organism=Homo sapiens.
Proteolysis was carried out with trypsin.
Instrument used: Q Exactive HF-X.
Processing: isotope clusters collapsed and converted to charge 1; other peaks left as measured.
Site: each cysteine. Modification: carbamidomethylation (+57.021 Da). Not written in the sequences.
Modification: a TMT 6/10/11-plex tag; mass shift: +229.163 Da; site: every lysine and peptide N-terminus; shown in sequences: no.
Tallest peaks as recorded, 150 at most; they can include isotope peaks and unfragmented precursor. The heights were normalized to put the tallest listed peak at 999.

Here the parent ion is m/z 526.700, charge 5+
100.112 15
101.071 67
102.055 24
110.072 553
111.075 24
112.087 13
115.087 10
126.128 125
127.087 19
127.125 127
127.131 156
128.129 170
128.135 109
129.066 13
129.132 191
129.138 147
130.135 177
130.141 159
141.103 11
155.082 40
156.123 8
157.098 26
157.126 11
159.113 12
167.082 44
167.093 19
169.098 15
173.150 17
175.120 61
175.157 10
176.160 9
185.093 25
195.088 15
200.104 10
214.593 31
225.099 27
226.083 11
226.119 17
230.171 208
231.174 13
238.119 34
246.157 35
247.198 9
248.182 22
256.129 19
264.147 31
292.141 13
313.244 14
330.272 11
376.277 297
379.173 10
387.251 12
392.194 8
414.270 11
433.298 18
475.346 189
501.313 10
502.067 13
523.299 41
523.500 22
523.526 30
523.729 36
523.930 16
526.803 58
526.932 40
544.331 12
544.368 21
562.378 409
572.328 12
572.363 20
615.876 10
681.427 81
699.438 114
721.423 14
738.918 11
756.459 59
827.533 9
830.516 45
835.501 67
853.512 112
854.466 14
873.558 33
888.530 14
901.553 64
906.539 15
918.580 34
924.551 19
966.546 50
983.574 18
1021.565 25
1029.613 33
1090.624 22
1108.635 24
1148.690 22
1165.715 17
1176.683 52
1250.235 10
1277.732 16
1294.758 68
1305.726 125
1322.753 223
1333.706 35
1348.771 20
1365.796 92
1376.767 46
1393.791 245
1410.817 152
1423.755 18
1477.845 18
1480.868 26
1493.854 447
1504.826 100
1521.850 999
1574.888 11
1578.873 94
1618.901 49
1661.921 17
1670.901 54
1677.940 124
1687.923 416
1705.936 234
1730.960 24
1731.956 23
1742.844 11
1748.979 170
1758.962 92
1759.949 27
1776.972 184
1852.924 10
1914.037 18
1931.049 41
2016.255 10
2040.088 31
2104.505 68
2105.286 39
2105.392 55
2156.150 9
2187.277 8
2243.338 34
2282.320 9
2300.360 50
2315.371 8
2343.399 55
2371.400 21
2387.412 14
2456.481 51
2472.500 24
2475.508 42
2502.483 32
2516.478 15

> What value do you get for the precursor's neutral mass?
Result 2628.464 Da; calc: (m/z − 1.00728) × 5.

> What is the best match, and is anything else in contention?
RGQQQRPLEAQPSAPGHSVK
Est. probability: 0.99

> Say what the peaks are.
mz,ion
376.277,y1
475.346,y2
562.378,y3
699.438,y4
756.459,y5
853.512,y6
924.551,y7
1108.635,y9
983.574,b6
1322.753,b9
1393.791,b10
1521.850,b11
1618.901,b12
1705.936,b13
1776.972,b14
1931.049,b16
544.368,y3-H2O
681.427,y4-H2O
835.501,y6-H2O
906.539,y7-H2O
1090.624,y9-H2O
1021.565,y17-NH3²⁺
966.546,b6-NH3
1176.683,b8-NH3
1305.726,b9-NH3
1376.767,b10-NH3
1504.826,b11-NH3
1687.923,b13-H2O
1758.962,b14-H2O
1914.037,b16-NH3
1294.758,a9
1365.796,a10
1493.854,a11
1677.940,a13
1748.979,a14
523.299,parent-NH3⁵⁺
127.087,internal PG-CO
141.103,internal AP-CO
155.082,internal PG
157.098,internal PS-CO
167.082,internal PS-H2O
167.093,internal GH-CO
169.098,internal AP
185.093,internal PS
195.088,internal GH
200.104,internal AQ
225.099,internal HS
226.119,internal QP
238.119,internal PSA-H2O
256.129,internal PSA
292.141,internal PGH
379.173,internal PGHS
101.071,imm(Q)
102.055,imm(E)
110.072,imm(H)
112.087,imm(R-NH3)
230.171,cleaved tag
126.128,reporter ion
127.125,reporter ion
127.131,reporter ion
128.129,reporter ion
128.135,reporter ion
129.132,reporter ion
129.138,reporter ion
130.135,reporter ion
130.141,reporter ion
111.075,imm(H) M+1
231.174,cleaved tag M+1
523.500,parent-NH3⁵⁺ M+1

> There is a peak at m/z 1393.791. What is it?
Identity of m/z 1393.791: b10 - the first 10 residues (RGQQQRPLEA), charge 1+.

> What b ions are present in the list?
b6, b9, b10, b11, b12, b13, b14 and b16.

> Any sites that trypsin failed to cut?
Yes, 1; the enzyme did not cut after R1.